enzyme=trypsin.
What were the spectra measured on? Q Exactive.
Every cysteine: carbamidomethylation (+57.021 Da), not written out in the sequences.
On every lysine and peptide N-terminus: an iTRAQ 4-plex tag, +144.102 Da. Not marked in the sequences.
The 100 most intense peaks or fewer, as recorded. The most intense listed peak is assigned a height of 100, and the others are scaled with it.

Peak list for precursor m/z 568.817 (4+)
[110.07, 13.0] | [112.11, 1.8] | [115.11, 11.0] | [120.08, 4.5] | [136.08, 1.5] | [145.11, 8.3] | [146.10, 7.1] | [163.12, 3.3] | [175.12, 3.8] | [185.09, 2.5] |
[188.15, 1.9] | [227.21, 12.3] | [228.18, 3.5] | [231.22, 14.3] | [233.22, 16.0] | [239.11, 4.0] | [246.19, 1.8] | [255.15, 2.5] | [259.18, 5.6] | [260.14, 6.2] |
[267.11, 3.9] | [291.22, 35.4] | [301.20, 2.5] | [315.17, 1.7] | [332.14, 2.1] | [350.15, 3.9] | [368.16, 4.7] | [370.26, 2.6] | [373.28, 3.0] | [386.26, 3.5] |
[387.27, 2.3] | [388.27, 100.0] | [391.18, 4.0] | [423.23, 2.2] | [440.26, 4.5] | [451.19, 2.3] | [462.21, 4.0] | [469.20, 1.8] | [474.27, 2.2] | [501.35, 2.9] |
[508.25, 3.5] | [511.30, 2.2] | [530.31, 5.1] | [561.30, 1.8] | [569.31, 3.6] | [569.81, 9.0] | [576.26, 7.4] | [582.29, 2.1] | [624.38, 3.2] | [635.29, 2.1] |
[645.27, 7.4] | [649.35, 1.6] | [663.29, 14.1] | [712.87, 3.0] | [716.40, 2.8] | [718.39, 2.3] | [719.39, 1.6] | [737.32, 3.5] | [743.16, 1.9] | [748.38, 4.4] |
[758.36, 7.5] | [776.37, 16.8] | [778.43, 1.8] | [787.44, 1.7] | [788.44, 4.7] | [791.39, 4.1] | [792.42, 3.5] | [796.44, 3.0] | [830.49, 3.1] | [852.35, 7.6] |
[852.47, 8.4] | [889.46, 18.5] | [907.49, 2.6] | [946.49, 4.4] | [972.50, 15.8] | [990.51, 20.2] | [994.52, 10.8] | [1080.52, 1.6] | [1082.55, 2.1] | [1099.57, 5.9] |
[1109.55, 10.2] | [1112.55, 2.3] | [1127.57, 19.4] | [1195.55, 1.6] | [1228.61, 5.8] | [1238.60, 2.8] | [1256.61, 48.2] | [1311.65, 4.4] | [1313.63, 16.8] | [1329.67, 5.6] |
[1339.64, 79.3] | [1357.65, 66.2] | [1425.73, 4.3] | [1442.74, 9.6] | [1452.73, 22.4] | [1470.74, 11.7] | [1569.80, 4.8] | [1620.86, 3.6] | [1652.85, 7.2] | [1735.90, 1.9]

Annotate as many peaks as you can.
- immonium H, 110.07
- tag reporter, 115.11
- intact tag, 145.11
- TH internal, 239.11
- b1, 260.14
- HE internal, 267.11
- y1, 291.22
- NSL internal, 315.17
- THE-H2O internal, 350.15
- THE internal, 368.16
- y2-H2O, 370.26
- y2, 388.27
- b2, 391.18
- b3, 462.21
- THET internal, 469.20
- y3, 501.35
- b4, 576.26
- a5, 635.29
- b5-H2O, 645.27
- b5, 663.29
- b6-H2O, 758.36
- b6, 776.37
- b7, 889.46
- b8-H2O, 972.50
- b8, 990.51
- a9, 1099.57
- b9-H2O, 1109.55
- b9, 1127.57
- a10, 1228.61
- b10-H2O, 1238.60
- b10, 1256.61
- b11-H2O, 1339.64
- b11, 1357.65
- a12, 1442.74
- b12-H2O, 1452.73
- b12, 1470.74
- b13, 1569.80
- b14-H2O, 1652.85

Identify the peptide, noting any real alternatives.
#1 N[Deamidated]MANSLLTHETIVTTLPK | firm, 99%

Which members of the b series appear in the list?
b1, b2, b3, b4, b5, b6, b7, b8, b9, b10, b11, b12 and b13.

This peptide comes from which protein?
Large ribosomal subunit protein bL17 (rplQ, Q5F5V3), residues 23 to 40.

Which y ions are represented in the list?
y1, y2 and y3.

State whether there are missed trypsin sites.
No missed sites.